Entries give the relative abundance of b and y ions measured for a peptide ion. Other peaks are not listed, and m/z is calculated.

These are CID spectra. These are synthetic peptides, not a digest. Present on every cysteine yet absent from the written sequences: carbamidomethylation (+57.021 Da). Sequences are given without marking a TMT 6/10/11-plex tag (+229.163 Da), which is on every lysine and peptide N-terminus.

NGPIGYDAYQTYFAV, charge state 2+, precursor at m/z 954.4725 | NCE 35
891.425: 100 y7, 1180.584: 82 b9, 499.255: 73 y4
611.371: 55 b4, 831.456: 55 b6, 1308.642: 55 b10
1572.753: 55 b12, 1017.520: 45 b8, 1409.690: 45 b11
728.361: 36 y6, 336.192: 18 y3, 600.303: 18 y5
1297.573: 18 y11, 1410.658: 18 y12, 1077.489: 9 y9

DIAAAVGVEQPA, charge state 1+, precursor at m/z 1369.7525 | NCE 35
1183.652: 100 b10, 770.461: 41 b6, 1055.593: 40 b9
926.551: 34 b8, 671.393: 31 b5, 827.482: 26 b7
600.355: 19 b4, 529.318: 10 b3, 458.281: 5 b2
1280.705: 3 b11

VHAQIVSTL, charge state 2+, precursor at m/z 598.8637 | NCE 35
439.276: 100 b6++, 389.742: 54 b5++, 333.200: 30 b4++
877.546: 27 b6, 778.477: 20 b5, 482.793: 18 b7++
533.316: 13 b8++, 665.393: 10 b4, 466.298: 5 b2
537.335: 5 b3, 320.182: 4 y3, 964.578: 4 b7
233.150: 3 y2, 419.250: 3 y4, 532.334: 3 y5
329.239: 1 b1, 660.393: 1 y6

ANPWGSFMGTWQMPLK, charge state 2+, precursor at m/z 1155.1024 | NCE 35
586.413: 100 y3, 1723.792: 47 b13, 717.453: 41 y4
1592.752: 36 b12, 1189.660: 29 y8, 1120.545: 27 b8
989.504: 24 b7, 1278.614: 24 b10, 1320.701: 24 y9
376.276: 23 y1, 755.404: 23 b5, 1894.955: 23 y14
1031.591: 21 y6, 1132.639: 21 y7, 415.250: 20 b2
842.436: 20 b6, 845.512: 20 y5, 1611.823: 19 y12
1467.769: 15 y10, 698.382: 14 b4, 1464.693: 13 b11
1554.801: 12 y11, 1933.929: 12 b15, 947.981: 8 y14++
1177.566: 8 b9, 512.303: 6 b3, 489.360: 5 y2
1005.002: 5 y15++, 899.455: 4 y13++, 1797.902: 3 y13
734.388: 2 y10++, 806.415: 2 y12++, 1820.845: 1 b14

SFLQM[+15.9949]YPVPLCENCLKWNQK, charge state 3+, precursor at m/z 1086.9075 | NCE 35
1024.545: 100 y12++, 1122.605: 53 y14++, 1015.512: 26 b6
705.413: 21 b4, 804.457: 21 y4, 1211.633: 21 b8
774.940: 16 y8++, 852.449: 16 b5, 919.476: 16 y10++
1204.137: 16 y15++, 376.276: 11 y1, 577.355: 11 b3
618.377: 11 y3, 1228.133: 11 b16++, 1277.655: 11 y16++
464.271: 5 b2, 1161.714: 5 y5

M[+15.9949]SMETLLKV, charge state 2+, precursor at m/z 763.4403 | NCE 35
704.901: 100 b8++, 475.344: 80 y2, 588.428: 58 y3
802.560: 51 y5, 1149.675: 51 y8, 931.603: 28 y6
701.512: 27 y4, 724.321: 26 b4, 1051.536: 26 b7
1062.643: 22 y7, 938.452: 20 b6, 377.206: 15 b1
595.278: 10 b3, 825.368: 9 b5, 464.238: 6 b2
351.260: 2 y4++, 531.825: 2 y7++, 575.341: 1 y8++

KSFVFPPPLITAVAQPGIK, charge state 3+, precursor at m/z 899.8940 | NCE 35
1028.124: 100 b15++, 643.434: 79 y4, 928.576: 49 b13++
964.095: 47 b14++, 879.042: 32 b12++, 843.523: 24 b11++
1067.665: 23 b5, 842.530: 22 y6, 816.008: 17 y14++
793.000: 15 b10++, 771.493: 12 y5, 736.458: 9 b9++
941.598: 9 y7, 376.276: 7 y1, 1161.703: 6 b18++
1113.683: 5 y9, 489.360: 3 y2, 546.381: 3 y3
582.863: 3 b6++, 920.597: 3 b4, 1012.635: 3 y8
1105.161: 3 b17++, 534.336: 2 b5++, 631.389: 2 b7++
767.482: 2 y13++, 821.529: 2 b3, 1076.650: 2 b16++
1164.718: 2 b6, 460.802: 1 b4++, 1226.767: 1 y10
1584.992: 1 b10

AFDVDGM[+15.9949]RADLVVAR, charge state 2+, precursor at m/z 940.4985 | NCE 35
899.542: 100 y8, 777.398: 73 b5, 557.377: 42 y5
1103.599: 27 y10, 563.303: 25 b3, 1323.620: 14 b10
659.351: 13 y12++, 853.443: 5 b14++, 743.441: 4 y7
1317.694: 4 y12, 552.303: 3 y10++, 662.371: 3 b4
1705.878: 3 b14, 301.207: 2 b1, 672.404: 2 y6
768.390: 2 b12++, 817.924: 2 b13++, 834.419: 2 b6
1137.556: 2 b8, 448.276: 1 b2, 1218.626: 1 y11

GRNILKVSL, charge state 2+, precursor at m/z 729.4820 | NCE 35
570.885: 100 b6++, 620.419: 48 b7++, 663.935: 37 b8++
675.460: 17 y4, 1015.671: 15 y7, 557.336: 11 b3
783.504: 11 b5, 788.544: 11 y5, 901.628: 9 y6
443.293: 8 b2, 670.420: 5 b4, 586.390: 2 y8++
1171.772: 2 y8, 287.192: 1 b1